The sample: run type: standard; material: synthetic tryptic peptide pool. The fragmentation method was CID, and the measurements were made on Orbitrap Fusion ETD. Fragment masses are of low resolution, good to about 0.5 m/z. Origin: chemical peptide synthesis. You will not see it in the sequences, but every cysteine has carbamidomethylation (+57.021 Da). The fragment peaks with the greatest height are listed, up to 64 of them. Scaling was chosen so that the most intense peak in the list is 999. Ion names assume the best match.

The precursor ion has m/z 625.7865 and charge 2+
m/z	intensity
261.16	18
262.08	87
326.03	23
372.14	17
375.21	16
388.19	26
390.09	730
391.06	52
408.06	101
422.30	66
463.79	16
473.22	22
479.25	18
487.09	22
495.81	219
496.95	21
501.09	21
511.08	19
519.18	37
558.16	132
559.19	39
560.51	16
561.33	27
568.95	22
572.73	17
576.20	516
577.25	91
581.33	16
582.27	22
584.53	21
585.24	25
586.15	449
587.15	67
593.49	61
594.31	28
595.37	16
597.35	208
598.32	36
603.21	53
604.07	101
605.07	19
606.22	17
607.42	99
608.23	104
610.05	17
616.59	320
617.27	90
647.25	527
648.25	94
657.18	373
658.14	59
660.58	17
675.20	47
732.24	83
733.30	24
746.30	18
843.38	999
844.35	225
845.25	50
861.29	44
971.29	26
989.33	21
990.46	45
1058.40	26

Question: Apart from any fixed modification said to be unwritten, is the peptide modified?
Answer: Yes, it carries oxidation on M3.

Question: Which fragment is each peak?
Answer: y(2) at 262.08, y(3) or b(3)-H2O at 390.09, b(3) at 408.06, y(7)++ at 422.30, b(4)-H2O at 487.09, y(8)++ at 495.81, y(4)-H2O at 558.16, y(9)++ at 561.33, y(4) at 576.20, y(4) iso1 at 577.25, b(5)-H2O at 586.15, b(5)-H2O iso1 at 587.15, b(5) at 604.07, b(5) iso1 at 605.07, p-H2O++ at 616.59, y(5) at 647.25, y(5) iso1 at 648.25, b(6)-H2O at 657.18, b(6)-H2O iso1 at 658.14, b(6) at 675.20, y(7) at 843.38, y(7) iso1 at 844.35, b(7) at 861.29, b(8)-H2O at 971.29, b(8) at 989.33, y(8) at 990.46, b(9)-H2O at 1058.40

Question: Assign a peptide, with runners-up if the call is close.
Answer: EMM(ox)PVAWQSR - 99%

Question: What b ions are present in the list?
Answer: b3, b5, b6, b7 and b8.

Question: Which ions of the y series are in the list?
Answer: y2, y4, y5, y7, y8 and y9.